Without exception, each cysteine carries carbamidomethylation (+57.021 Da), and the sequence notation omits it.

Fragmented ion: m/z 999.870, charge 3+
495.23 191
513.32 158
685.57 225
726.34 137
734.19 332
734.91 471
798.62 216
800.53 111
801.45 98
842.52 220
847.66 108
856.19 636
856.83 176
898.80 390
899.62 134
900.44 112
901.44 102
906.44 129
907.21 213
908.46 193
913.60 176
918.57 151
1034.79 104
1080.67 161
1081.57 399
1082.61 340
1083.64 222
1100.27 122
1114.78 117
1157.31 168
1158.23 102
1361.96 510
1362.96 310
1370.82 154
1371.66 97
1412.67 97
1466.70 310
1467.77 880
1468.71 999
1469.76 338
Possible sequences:
1. FKPTLSQQQKSPEQQETVLDGNLIIR [90%]
Modifications: none
Molecular formula: C131H217N37O43
Monoisotopic mass: 2996.5931 Da
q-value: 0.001
Protein: Inter-alpha-trypsin inhibitor heavy chain H4 (ITIH4, Q14624)
Residues: 215-240
Protein's organism: Homo sapiens
Matched peaks: y6 at 685.57, y7 at 800.53, y8 at 913.60, y16^2 at 906.44, y18^2 at 1034.79, y22^3 at 842.52, y24^2 at 1361.96, b20^2 at 1157.31, b25^2 at 1412.67, y12 or b12 at 1370.82

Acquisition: Derived from Homo sapiens. Recorded for this sample: material: blood plasma, immunodepleted of 14 abundant proteins. The peptides result from digestion with trypsin. Fragment spectra were generated by CID and measured on LTQ Orbitrap Elite. Fragment tolerance: 0.5 m/z.